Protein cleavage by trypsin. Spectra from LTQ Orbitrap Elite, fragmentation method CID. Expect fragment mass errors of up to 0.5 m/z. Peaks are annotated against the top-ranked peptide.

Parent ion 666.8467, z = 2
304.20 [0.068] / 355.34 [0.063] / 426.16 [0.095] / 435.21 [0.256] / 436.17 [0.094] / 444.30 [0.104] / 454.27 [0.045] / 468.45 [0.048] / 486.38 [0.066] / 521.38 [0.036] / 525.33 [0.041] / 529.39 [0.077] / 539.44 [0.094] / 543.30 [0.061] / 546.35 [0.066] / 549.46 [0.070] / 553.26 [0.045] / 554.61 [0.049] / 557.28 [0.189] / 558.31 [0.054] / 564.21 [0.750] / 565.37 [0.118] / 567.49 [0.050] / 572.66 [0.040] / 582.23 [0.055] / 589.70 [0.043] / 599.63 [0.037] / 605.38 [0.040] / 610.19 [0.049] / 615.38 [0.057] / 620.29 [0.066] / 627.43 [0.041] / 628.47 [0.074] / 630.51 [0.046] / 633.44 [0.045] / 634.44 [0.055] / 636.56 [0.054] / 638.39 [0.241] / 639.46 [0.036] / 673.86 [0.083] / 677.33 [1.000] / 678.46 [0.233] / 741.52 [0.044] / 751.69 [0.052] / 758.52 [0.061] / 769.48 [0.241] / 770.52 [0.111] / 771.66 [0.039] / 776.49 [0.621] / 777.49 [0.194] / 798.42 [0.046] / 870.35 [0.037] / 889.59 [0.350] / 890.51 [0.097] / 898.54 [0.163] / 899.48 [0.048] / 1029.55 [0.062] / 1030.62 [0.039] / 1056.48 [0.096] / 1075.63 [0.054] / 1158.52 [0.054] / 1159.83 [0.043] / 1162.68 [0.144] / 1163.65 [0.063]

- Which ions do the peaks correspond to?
  677.33,y5
564.21,y4
776.49,y6
889.59,y7
435.21,y3
638.39,b7-H2O or y11++
769.48,b8
678.46,y5 13C
777.49,y6 13C
557.28,b6
898.54,b9
1162.68,y10
565.37,y4 13C
770.52,b8 13C
444.30,b5
890.51,y7 13C
426.16,b5-H2O
539.44,b6-H2O
436.17,y3 13C
304.20,y2
546.35,y4-H2O
355.34,b4-H2O
1163.65,y10 13C
1029.55,b10
758.52,y6-H2O
1075.63,y9
558.31,b6 13C
1158.52,b11
899.48,b9 13C
741.52,a8
1030.62,b10 13C

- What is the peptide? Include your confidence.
  GISDALVLEMER (almost certain, 99%)

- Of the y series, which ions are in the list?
  y2, y3, y4, y5, y6, y7, y9 and y10.